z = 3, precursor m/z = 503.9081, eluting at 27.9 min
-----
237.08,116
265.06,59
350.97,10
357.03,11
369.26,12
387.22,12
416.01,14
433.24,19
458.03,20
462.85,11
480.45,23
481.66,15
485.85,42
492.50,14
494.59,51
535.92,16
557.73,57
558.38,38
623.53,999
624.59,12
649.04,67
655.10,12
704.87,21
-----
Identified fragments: a2+ 237.08; b2+ 265.06; b8++ 480.45; y9++ 557.73; y10++ 623.53; y11++ 704.87
Peptide: TYMVYDADKFTR
Match confidence: 90%
Chemical formula: C68H100N16O21S | Calculated monoisotopic mass: 1508.6970 Da | Precursor mass error: +3.6 ppm | Share of listed intensity explained: 77% | Cleavages seen: 4 of 11 | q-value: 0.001 | Source protein: DM10 domain-containing protein (Tb11.47.0006, Q387A9) | Protein's organism: Trypanosoma brucei | Neutral mass: 1508.702 Da | Order not fixed by the main ion series: V4-D8, K9-R12

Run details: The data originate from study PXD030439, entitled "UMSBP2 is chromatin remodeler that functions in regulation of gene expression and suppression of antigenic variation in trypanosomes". Taxon: Trypanosoma brucei. Sample details: material: cell lysate; treatment: affinity pull-down with TbUMSBP2 bait; extract: high-salt eluate, SDS-PAGE gel band, tryptic digest. Proteins were cut into peptides with trypsin. The peptide ions were fragmented by CID; the mass spectrometer was LTQ Orbitrap. Low-resolution MS/MS; allow 0.5 m/z on fragment masses.